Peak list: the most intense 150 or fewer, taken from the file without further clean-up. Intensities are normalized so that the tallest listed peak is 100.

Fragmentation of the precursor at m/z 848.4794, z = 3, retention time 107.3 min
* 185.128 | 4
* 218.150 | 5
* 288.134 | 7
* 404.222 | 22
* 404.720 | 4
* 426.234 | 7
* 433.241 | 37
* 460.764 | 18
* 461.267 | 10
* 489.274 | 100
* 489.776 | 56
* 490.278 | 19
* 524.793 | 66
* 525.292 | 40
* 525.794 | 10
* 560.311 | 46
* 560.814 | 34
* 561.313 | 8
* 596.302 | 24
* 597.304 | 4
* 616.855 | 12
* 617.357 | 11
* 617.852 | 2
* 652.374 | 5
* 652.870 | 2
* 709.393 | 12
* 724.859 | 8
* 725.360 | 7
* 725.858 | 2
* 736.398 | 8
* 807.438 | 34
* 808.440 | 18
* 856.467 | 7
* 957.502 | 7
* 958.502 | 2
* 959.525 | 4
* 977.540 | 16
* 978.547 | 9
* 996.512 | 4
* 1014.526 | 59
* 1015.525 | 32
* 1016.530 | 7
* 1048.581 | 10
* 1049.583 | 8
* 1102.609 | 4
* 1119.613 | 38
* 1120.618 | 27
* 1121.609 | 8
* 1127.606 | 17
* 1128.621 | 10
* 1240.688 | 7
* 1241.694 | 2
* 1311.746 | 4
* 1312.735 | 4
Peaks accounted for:
internal AL	185.128
y2	218.150
b4	426.234
y4	433.241
y5	596.302
y5+i	597.304
y6	709.393
b7	736.398
b8	807.438
b8+i	808.440
y7	856.467
y8	957.502
y8+i	958.502
b10-18	959.525
b10	977.540
b10+i	978.547
y9-18	996.512
y9	1014.526
y9+i	1015.525
y9+2i	1016.530
b11	1048.581
b11+i	1049.583
b12	1119.613
b12+i	1120.618
y10	1127.606
y11	1240.688
y11+i	1241.694
y12	1311.746
Peptide call: TPVQPVNALGAAIAILGTFLYSQAK (fair, 80%); or PTVQPVNALGAAIAILGTFLYSQAK (speculative, 15%)
These differ by one swap of neighbours.
Neutral mass: 2542.416 Da

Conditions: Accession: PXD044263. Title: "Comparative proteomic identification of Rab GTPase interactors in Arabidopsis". Sample organism: Arabidopsis thaliana. Recorded for this sample: strain: Col-0; material: roots; treatment: naphthyl acetic acid; dose: 5 µM; time: 3 days after treatment (17 days growth); medium: 0.3x Murashige and Skoog, 1% sucrose, liquid; extract: anti-GFP co-immunoprecipitation of crosslinked microsomes. Peptides were produced with trypsin as the protease. Data were collected on Q Exactive.